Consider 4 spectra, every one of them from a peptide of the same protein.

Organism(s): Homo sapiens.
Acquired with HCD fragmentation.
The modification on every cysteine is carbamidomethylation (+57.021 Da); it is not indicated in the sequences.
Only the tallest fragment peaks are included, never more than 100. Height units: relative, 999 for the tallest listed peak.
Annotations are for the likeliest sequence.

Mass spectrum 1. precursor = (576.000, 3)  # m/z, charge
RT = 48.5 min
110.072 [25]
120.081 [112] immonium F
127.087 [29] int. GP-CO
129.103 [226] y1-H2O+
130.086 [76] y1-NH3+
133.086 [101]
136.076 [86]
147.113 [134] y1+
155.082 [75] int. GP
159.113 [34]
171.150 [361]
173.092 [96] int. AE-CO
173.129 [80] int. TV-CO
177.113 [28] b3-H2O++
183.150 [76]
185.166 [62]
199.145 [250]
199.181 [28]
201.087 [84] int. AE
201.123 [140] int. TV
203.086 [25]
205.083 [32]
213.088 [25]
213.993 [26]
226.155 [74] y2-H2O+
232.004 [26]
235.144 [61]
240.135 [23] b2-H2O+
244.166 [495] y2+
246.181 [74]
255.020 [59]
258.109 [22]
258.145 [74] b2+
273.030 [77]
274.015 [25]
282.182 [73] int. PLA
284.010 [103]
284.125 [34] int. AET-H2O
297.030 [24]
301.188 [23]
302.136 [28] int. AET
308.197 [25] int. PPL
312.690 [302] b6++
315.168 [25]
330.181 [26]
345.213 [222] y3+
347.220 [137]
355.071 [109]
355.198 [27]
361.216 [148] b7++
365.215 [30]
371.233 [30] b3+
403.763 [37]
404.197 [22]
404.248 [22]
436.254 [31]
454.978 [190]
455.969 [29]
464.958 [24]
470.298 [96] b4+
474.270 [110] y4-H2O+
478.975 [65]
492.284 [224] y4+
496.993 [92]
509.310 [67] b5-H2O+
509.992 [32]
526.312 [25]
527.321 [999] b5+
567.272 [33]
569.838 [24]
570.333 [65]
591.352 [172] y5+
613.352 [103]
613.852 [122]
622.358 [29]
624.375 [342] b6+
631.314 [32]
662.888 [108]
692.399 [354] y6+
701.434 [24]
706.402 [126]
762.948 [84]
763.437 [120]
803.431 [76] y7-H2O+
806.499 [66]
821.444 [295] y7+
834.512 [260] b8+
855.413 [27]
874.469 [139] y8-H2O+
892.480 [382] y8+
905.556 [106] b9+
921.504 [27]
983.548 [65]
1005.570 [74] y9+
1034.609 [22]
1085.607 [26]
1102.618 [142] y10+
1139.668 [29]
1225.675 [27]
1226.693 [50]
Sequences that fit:
* KELVGPPLAETVFTPK 99%

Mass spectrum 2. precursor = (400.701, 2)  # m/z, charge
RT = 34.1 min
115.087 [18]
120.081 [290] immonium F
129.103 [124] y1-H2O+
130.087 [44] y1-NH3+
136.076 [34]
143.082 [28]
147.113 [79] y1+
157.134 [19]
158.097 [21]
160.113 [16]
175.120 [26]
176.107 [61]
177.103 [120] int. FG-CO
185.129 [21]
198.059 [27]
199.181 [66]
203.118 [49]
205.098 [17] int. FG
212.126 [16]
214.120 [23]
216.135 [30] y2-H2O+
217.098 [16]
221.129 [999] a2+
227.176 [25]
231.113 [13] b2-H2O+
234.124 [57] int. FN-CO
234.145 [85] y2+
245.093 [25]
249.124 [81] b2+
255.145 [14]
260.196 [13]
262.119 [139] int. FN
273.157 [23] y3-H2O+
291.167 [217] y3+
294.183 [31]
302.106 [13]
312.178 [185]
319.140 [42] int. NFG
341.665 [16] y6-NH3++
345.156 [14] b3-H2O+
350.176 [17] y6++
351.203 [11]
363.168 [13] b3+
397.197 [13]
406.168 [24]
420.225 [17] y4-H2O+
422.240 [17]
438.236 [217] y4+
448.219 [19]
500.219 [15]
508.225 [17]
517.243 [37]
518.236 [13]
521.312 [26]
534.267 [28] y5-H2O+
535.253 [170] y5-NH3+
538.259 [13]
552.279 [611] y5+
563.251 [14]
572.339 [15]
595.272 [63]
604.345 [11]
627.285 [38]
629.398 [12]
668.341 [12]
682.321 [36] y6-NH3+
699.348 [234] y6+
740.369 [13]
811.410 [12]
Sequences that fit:
* TFNFGSK 99%

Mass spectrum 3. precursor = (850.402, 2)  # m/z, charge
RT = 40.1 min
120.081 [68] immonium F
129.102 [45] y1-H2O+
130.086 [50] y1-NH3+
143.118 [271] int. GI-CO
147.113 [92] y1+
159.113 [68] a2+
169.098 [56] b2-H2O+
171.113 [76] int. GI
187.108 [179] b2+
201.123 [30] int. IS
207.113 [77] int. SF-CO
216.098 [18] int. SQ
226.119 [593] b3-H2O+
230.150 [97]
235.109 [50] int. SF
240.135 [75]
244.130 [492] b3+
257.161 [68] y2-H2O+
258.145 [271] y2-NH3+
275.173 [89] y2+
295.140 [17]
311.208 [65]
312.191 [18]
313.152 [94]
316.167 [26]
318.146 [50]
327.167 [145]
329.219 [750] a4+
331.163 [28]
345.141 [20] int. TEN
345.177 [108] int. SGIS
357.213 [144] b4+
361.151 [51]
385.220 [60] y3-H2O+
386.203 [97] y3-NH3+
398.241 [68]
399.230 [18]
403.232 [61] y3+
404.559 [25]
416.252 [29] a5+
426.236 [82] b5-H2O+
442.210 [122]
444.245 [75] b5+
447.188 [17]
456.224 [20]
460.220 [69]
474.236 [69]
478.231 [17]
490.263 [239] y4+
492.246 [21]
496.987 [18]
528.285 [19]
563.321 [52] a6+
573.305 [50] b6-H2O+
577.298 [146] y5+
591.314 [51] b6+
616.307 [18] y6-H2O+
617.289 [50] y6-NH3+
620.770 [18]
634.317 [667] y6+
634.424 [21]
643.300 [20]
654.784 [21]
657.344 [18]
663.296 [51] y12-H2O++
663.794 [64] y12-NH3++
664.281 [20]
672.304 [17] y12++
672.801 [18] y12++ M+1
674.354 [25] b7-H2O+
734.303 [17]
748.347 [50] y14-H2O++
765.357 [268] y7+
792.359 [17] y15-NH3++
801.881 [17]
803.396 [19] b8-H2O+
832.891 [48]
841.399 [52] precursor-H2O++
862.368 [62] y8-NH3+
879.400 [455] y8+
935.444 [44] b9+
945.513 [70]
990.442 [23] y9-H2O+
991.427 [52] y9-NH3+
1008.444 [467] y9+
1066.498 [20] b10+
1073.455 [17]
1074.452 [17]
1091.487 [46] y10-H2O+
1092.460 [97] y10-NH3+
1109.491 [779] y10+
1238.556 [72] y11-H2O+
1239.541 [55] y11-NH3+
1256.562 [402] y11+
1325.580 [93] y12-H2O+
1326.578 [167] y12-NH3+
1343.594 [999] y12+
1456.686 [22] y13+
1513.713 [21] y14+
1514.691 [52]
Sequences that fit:
* VSGISFTENMGSSQQK 99%

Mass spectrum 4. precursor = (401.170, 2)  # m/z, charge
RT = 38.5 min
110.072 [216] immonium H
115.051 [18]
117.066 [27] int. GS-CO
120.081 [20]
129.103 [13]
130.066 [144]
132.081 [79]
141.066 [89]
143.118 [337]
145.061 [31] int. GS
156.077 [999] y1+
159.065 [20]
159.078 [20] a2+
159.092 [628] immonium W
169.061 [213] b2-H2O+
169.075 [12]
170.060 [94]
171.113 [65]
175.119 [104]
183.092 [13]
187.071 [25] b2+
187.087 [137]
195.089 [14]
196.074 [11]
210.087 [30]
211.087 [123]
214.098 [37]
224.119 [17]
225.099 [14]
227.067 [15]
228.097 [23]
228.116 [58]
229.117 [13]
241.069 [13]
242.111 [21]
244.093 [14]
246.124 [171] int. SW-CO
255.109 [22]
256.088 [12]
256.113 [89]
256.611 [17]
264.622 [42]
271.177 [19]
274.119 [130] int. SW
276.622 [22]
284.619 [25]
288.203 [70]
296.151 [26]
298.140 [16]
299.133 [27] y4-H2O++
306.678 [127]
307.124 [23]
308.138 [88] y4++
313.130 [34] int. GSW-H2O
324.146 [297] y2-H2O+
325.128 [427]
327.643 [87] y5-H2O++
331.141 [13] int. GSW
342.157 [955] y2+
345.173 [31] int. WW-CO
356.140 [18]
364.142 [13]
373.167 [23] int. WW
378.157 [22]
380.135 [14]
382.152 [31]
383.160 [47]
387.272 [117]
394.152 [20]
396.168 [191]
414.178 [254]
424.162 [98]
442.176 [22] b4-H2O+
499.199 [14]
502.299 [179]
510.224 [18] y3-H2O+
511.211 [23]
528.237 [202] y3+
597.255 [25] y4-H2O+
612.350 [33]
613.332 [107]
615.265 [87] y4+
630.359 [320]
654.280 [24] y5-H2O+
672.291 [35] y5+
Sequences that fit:
* EGSWWH 99%

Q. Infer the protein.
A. E3 SUMO-protein ligase RanBP2 (RANBP2, P49792).